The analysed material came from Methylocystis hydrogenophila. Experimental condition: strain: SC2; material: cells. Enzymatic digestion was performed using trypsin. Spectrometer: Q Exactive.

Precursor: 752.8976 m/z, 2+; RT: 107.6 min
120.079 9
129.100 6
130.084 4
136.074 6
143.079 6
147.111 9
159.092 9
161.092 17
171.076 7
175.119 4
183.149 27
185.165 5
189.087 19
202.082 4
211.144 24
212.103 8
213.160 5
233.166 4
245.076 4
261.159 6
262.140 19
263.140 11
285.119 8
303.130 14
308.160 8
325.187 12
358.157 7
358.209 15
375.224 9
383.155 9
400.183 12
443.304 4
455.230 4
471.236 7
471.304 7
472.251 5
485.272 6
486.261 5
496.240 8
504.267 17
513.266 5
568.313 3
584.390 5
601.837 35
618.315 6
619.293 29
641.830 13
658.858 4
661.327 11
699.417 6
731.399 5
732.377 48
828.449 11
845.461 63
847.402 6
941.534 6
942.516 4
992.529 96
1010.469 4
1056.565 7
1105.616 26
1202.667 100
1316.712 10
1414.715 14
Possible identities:
1. TSNPLFLLDEIDK, 0.99
Monoisotopic mass: 1503.7821 Da
Error: -0.9 ppm
Intensity explained: 76%
From protein: Lon protease (lon, A0ABX6ELR3)
Stretches of unproven order: T1-S2
Peak identities:
120.079 9 imm F
129.100 6 unassigned
130.084 4 y1-NH3
136.074 6 unassigned
143.079 6 unassigned
147.111 9 y1
159.092 9 unassigned
161.092 17 a2
171.076 7 b2-H2O
175.119 4 unassigned
183.149 27 internal PL-CO
185.165 5 unassigned
189.087 19 b2
202.082 4 internal SN
211.144 24 internal PL
212.103 8 internal NP
213.160 5 unassigned
233.166 4 internal LF-CO
245.076 4 internal DE
261.159 6 internal LF
262.140 19 y2
263.140 11 unassigned
285.119 8 b3-H2O
303.130 14 b3
308.160 8 unassigned
325.187 12 internal NPL
358.157 7 unassigned
358.209 15 unassigned
375.224 9 y3
383.155 9 b4-NH3
400.183 12 b4
443.304 4 unassigned
455.230 4 unassigned
471.236 7 unassigned
471.304 7 unassigned
472.251 5 unassigned
485.272 6 a5
486.261 5 y4-H2O
496.240 8 b5-NH3
504.267 17 y4
513.266 5 b5
568.313 3 unassigned
584.390 5 unassigned
601.837 35 y10^2
618.315 6 unassigned
619.293 29 y5
641.830 13 unassigned
658.858 4 y11^2
661.327 11 unassigned
699.417 6 unassigned
731.399 5 unassigned
732.377 48 y6
828.449 11 unassigned
845.461 63 y7
847.402 6 unassigned
941.534 6 unassigned
942.516 4 unassigned
992.529 96 y8
1010.469 4 unassigned
1056.565 7 unassigned
1105.616 26 y9
1202.667 100 y10
1316.712 10 y11
1414.715 14 unassigned